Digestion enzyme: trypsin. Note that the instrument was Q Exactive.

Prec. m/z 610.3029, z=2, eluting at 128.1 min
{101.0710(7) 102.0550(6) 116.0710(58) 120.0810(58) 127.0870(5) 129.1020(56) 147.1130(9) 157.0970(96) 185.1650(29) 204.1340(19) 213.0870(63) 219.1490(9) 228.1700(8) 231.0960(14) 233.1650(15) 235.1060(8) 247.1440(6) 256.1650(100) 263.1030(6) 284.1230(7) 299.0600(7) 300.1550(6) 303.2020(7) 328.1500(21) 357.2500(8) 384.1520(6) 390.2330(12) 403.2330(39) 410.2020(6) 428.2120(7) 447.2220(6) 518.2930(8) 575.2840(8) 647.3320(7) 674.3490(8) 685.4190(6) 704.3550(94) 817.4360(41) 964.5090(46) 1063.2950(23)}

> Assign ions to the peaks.
116.0710 (y1 +P), 231.0960 (y2 +D), 328.1500 (y3 +P), 428.2120 (b4), 575.2840 (b5 +F), 674.3490 (b6 +V), 213.0870 (y2-H2O), 410.2020 (b4-H2O), 101.0710 (a1), 284.1230 (internal APD), 300.1550 (internal ALD), 447.2220 (internal ALDF), 120.0810 (imm(F))

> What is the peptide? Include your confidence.
QALDFVFAPDP (99%)

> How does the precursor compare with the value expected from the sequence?
Against the calculated m/z of 610.3033, the error is -0.7 ppm.

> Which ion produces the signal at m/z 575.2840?
mz=575.2840; ion=b5; description=the first 5 residues (QALDF), charge 1+